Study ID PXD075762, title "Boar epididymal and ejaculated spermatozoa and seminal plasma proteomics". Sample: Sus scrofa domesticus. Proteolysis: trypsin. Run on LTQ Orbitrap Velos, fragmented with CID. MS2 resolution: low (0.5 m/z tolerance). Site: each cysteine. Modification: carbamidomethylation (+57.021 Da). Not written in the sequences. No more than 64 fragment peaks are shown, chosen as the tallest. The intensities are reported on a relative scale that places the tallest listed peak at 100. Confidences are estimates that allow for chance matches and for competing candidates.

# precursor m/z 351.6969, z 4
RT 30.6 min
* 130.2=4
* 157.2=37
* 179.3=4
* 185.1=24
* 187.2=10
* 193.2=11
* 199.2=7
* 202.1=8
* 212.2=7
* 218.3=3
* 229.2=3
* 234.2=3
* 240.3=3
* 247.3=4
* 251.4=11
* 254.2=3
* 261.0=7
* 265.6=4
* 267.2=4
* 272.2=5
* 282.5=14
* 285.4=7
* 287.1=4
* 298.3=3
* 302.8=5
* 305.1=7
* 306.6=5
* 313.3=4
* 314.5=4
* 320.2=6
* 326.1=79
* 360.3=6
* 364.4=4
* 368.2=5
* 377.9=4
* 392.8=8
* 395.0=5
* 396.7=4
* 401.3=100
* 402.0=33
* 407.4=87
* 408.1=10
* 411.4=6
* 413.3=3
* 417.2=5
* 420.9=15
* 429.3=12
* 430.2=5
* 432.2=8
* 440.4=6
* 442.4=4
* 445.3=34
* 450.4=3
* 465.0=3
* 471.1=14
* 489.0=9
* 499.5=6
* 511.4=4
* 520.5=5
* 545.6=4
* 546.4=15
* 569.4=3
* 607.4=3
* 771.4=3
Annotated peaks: 432.2 = y7++, 326.1 = y8+++ +L, 407.4 = y10+++ +ED, 185.1 = b2 +AL, 429.3 = b4 +ED, 771.4 = b7 +LKT, 471.1 = b9++ +LG, 157.2 = a2, 445.3 = y3-H2O or y11+++
Best hit: ALEDLKTLGCRK
Chance of being right: 0.99
Elemental formula: C59H106N18O19S
Calculated mass: 1402.7602 Da
Bonds covered: 5 of 11
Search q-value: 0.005
Protein: Amine oxidase (IL4I1, A0A8D0TQD1)
Taxon: Sus scrofa
Neutral mass: 1402.758 Da
Residues whose order the peaks leave open: A1-L2, E3-D4, K6-T7, L8-G9, C10-K12